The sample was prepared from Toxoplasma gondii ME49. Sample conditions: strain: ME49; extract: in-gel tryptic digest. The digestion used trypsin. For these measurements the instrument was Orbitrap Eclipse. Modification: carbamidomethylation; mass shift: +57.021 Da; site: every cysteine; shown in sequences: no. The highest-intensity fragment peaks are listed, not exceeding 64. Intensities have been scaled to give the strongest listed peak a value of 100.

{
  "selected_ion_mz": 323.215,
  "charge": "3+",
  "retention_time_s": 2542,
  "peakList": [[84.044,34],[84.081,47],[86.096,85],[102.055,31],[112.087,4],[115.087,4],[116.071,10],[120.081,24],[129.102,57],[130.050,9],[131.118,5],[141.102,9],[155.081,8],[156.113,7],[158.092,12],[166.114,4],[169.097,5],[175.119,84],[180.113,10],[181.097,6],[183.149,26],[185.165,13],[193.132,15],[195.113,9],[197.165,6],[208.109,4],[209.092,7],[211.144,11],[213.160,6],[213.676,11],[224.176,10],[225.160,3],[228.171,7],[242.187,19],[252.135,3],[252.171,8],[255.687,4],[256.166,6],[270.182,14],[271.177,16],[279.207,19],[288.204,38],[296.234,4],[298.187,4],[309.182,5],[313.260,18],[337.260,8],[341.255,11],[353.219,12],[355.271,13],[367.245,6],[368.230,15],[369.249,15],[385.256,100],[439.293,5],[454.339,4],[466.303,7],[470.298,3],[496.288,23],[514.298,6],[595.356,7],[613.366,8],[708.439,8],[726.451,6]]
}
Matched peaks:
175.119	y1 +R
288.204	y2 +L
385.256	y3 +P
193.132	y3++
514.298	y4 +E
613.366	y5 +V
726.451	y6 +L
242.187	b2 +LK
355.271	b3 +L
454.339	b4 +V
158.092	y1-NH3
271.177	y2-NH3
367.245	y3-H2O
368.230	y3-NH3
496.288	y4-H2O
595.356	y5-H2O
708.439	y6-H2O
224.176	b2-H2O
225.160	b2-NH3
337.260	b3-H2O
183.149	int(PL-CO)
185.165	int(LV-CO)
211.144	int(PL)
213.160	int(LV)
341.255	int(KLV)
470.298	int(KLVE)
84.044	imm(E-H2O)
84.081	imm(K-NH3)
86.096	imm(L/I)
102.055	imm(E)
112.087	imm(R-NH3)
Interpretation: LKLVEPLR
Est. probability: 98%
Mods: none; Monoisotopic mass: 966.6226 Da; Intensity explained: 67%; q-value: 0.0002